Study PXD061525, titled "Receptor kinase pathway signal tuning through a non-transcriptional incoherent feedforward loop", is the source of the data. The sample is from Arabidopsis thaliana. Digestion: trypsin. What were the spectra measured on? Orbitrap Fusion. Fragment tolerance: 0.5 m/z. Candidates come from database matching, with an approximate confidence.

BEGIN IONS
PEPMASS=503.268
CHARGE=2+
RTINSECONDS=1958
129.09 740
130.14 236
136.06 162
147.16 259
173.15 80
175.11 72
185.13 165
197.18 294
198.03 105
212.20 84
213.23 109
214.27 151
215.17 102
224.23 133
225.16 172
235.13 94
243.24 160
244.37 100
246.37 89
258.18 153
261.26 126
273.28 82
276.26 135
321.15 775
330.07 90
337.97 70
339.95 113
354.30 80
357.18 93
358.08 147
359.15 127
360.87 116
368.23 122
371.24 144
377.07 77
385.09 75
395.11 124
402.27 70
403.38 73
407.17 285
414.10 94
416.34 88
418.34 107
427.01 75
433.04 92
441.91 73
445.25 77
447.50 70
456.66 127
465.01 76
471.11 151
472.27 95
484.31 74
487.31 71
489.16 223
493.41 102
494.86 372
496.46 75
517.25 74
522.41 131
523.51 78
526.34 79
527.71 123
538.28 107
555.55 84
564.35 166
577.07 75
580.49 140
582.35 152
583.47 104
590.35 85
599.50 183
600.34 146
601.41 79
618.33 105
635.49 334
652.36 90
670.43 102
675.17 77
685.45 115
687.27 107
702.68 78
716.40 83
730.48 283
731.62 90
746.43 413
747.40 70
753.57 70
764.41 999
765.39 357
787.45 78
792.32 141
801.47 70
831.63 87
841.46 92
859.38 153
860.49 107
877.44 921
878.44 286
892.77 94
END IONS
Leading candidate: KLELDMEK
Reliability: confident
Mods: none
Molecular formula: C43H76N10O15S
Theoretical neutral mass: 1004.5212 Da
Share of listed intensity explained: 40%
Backbone bonds with an ion: 7 of 7
Observed mass: 1004.521 Da
Order not shown by the fragments: none
Fragment matches: y1 = 147.16, y2 = 276.26, y3 = 407.17, y4 = 522.41, y5 = 635.49, y6 = 764.41, y7 = 877.44, b3 = 371.24, b4 = 484.31, b5 = 599.50, b6 = 730.48, b7 = 859.38, y1-H2O = 129.09, b2-H2O = 224.23, b2-NH3 = 225.16, b3-NH3 = 354.30, b5-NH3 = 582.35, b7-H2O = 841.46, a2 = 214.27, b6 iso1 = 731.62, y6 iso1 = 765.39, b7 iso1 = 860.49, y7 iso1 = 878.44